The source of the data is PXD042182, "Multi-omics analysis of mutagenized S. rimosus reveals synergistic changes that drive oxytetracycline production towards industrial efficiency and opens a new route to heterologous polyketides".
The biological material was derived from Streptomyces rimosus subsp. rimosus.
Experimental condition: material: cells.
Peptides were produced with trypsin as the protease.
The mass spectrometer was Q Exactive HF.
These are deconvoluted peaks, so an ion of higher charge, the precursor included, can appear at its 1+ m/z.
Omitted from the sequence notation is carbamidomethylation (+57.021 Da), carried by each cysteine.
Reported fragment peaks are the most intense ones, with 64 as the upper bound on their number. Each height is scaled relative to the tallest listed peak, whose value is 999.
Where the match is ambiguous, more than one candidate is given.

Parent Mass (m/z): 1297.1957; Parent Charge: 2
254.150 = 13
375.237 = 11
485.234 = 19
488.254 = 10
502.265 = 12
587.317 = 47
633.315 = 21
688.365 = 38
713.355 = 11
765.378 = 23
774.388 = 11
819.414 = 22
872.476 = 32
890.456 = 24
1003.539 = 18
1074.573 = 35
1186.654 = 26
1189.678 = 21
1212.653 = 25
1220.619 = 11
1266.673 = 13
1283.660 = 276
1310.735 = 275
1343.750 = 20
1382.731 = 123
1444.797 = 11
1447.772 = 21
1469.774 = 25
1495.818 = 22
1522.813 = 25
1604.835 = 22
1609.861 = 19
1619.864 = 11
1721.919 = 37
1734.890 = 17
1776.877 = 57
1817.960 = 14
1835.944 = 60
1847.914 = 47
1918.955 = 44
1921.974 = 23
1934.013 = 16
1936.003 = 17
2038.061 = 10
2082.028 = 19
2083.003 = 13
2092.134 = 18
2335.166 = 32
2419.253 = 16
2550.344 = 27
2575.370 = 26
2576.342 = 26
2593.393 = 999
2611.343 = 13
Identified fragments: y4 502.265, y8 872.476, y12 1310.735, y14 1522.813, b11 1283.660, b15 1721.919, b19 2092.134, b22 2419.253, y4-NH3 485.234, y17-NH3 1817.960, prec 2593.393
Sequence: SLIWCVGVRPDPLVESLGLPTER
Certainty: uncertain, 60%